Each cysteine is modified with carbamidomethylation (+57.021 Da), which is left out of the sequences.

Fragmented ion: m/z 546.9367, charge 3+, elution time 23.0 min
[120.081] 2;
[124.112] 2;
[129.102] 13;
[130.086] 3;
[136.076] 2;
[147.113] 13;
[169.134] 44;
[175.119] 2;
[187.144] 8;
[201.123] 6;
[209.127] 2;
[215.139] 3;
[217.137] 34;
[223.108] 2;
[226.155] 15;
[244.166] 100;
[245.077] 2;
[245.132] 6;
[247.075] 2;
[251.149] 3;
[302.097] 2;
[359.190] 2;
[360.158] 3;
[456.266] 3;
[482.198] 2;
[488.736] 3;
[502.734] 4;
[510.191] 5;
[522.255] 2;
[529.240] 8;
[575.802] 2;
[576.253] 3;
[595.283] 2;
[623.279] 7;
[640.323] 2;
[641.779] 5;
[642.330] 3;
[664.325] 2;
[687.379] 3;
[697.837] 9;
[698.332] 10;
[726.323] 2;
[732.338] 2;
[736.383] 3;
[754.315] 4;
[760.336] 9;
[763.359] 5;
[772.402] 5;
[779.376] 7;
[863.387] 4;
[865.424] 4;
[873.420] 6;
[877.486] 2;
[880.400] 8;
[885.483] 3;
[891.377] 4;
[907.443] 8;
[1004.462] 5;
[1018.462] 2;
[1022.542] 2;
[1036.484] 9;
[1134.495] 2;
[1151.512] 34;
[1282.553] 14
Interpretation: LMDEGAHLHIYDPK
Certainty: 99%
Precursor mass error: +0.7 ppm; Explained intensity: 52%; Neutral mass: 1637.788 Da; Stretches of unproven order: G5-A6
What each peak is: y2 244.166; a2 217.137; y2-H2O 226.155; y1-H2O 129.102; y1 147.113; y12^2 697.837; int(HIYD) 529.240; b2 245.132; y13^2 763.359; b9 1004.462; y6 772.402; b9^2 502.734; b7 754.315; y1-NH3 130.086; b3 360.158; y7 885.483; int(HL) 251.149; y11^2 640.323; Imm-Y 136.076; int(MD) 247.075; y4 522.255; y8 1022.542; y10^2 575.802; int(DE) 245.077; a7 726.323; y3 359.190; int(DEG) 302.097

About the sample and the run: Species sampled: Homo sapiens. Sample conditions: run type: fraction series; strain: Hep3B; material: cells; health: hepatocellular carcinoma; method: Q Exactive, data-dependent LC-MS/MS; fraction: fraction 3. Method used for fragmentation: HCD.